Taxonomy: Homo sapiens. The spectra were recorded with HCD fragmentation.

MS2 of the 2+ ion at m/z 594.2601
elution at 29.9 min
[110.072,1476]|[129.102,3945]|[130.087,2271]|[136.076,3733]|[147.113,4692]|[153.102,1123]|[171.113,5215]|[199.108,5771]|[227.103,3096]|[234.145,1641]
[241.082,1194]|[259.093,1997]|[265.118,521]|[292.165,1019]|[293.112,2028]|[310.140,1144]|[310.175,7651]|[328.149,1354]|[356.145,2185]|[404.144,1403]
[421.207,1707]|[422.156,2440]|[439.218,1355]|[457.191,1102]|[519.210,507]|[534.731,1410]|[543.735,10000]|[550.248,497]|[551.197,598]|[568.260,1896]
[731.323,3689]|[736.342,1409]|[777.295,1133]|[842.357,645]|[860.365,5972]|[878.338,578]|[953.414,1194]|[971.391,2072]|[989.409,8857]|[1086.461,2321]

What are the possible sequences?
TPEEYEEYK (prob. 99%)

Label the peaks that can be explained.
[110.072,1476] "?"|[129.102,3945] "y(1)-H2O"|[130.087,2271] "y(1)-NH3"|[136.076,3733] "Y immonium"|[147.113,4692] "y(1)"|[153.102,1123] "?"|[171.113,5215] "a(2)"|[199.108,5771] "b(2)"|[227.103,3096] "int PE"|[234.145,1641] "?"
[241.082,1194] "int EE-H2O"|[259.093,1997] "int EE"|[265.118,521] "int EY-CO"|[292.165,1019] "y(2)-H2O"|[293.112,2028] "int EY"|[310.140,1144] "b(3)-H2O"|[310.175,7651] "y(2)"|[328.149,1354] "b(3)"|[356.145,2185] "int PEE"|[404.144,1403] "int EEY-H2O"
[421.207,1707] "y(3)-H2O"|[422.156,2440] "int EEY"|[439.218,1355] "y(3)"|[457.191,1102] "b(4)"|[519.210,507] "int PEEY"|[534.731,1410] "y(8)-H2O++"|[543.735,10000] "y(8)++"|[550.248,497] "y(4)-H2O"|[551.197,598] "int EEYE"|[568.260,1896] "y(4)"
[731.323,3689] "y(5)"|[736.342,1409] "?"|[777.295,1133] "int PEEYEE"|[842.357,645] "y(6)-H2O"|[860.365,5972] "y(6)"|[878.338,578] "b(7)"|[953.414,1194] "?"|[971.391,2072] "y(7)-H2O"|[989.409,8857] "y(7)"|[1086.461,2321] "y(8)"

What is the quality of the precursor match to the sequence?
From the calculated m/z, 594.2588, an error of +2.2 ppm follows.

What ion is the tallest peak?
The annotation at m/z 543.735 is y(8)++, which stands for the last 8 residues (PEEYEEYK), charge 2+.

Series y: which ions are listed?
y1, y2, y3, y4, y5, y6, y7 and y8.